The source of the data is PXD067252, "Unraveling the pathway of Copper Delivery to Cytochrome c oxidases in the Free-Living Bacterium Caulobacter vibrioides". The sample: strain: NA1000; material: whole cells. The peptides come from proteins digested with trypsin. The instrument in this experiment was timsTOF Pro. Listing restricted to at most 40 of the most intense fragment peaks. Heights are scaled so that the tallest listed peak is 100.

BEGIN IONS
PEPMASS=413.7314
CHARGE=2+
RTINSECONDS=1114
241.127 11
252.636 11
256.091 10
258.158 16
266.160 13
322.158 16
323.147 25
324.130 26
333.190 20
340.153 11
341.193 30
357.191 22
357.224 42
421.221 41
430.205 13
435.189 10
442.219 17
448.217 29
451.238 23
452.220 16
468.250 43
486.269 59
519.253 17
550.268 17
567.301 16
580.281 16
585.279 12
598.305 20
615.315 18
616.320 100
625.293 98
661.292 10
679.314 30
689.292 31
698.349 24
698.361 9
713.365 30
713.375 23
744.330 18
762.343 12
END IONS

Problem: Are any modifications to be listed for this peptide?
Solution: No.

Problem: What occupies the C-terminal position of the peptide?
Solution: The residue is lysine (K).

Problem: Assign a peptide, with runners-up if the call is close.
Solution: LPFQGHK (fairly high, 90%)

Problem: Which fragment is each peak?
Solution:
y2-18 266.160
QGH internal 323.147
y3 341.193
y6(2+) 357.191
PFQG internal 430.205
y4-18 451.238
y4-17 452.220
b4 486.269
y5 616.320
y6 713.375

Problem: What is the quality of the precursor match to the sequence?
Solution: The computed m/z is 413.7321; the error is therefore -1.8 ppm.

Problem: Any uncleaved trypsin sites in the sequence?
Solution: None present.

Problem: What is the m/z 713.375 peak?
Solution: The peak at m/z 713.375 belongs to y6, i.e. the last 6 residues (PFQGHK), charge 1+.

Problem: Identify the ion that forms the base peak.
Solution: The m/z 616.320 peak is y5, meaning the last 5 residues (FQGHK), charge 1+.